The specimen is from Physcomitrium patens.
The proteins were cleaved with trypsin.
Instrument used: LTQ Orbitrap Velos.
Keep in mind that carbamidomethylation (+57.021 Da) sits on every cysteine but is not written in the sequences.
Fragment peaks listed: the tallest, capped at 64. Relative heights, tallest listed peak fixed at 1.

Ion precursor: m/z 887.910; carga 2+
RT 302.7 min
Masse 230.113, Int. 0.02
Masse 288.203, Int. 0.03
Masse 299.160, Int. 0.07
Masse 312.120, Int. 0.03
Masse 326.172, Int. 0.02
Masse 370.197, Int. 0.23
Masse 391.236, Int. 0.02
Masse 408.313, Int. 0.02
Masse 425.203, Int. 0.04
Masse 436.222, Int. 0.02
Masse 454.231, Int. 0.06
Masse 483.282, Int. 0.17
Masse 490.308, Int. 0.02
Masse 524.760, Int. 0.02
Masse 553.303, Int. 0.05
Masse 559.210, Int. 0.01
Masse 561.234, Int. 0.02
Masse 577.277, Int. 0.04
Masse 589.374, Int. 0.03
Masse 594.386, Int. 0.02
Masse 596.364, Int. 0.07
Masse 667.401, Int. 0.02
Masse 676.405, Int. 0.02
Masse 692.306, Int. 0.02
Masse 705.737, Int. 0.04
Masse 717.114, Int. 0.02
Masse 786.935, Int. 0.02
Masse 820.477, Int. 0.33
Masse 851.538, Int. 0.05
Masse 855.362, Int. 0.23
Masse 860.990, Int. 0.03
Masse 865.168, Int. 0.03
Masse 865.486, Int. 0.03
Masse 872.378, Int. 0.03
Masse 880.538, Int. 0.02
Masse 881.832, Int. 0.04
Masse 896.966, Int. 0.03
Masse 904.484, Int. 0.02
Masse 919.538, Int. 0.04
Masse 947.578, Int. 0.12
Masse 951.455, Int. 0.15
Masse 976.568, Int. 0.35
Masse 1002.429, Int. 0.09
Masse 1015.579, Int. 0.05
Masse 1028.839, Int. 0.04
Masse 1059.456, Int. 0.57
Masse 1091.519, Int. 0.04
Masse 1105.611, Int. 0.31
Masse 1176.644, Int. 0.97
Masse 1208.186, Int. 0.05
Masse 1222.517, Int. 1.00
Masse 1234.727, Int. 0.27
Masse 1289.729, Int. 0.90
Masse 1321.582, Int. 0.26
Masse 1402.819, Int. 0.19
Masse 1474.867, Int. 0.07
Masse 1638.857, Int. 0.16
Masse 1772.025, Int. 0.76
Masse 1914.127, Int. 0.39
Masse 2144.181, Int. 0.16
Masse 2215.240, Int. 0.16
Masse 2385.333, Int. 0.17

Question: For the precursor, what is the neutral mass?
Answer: 1773.805 Da, the result of (m/z minus 1.00728) times 2.

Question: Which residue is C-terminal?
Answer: R (arginine).

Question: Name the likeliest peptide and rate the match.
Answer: [Gln->pyro-Glu]-QITQVYGFYDECLR, probability 0.99

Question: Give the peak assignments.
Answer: 288.20 -> y2+ | 577.28 -> y4+ | 692.31 -> y5+ | 855.36 -> y6+ | 1002.43 -> y7+ | 1059.46 -> y8+ | 1222.52 -> y9+ | 1321.58 -> y10+ | 326.17 -> b3+ | 454.23 -> b4+ | 553.30 -> b5+ | 436.22 -> b4-H2O+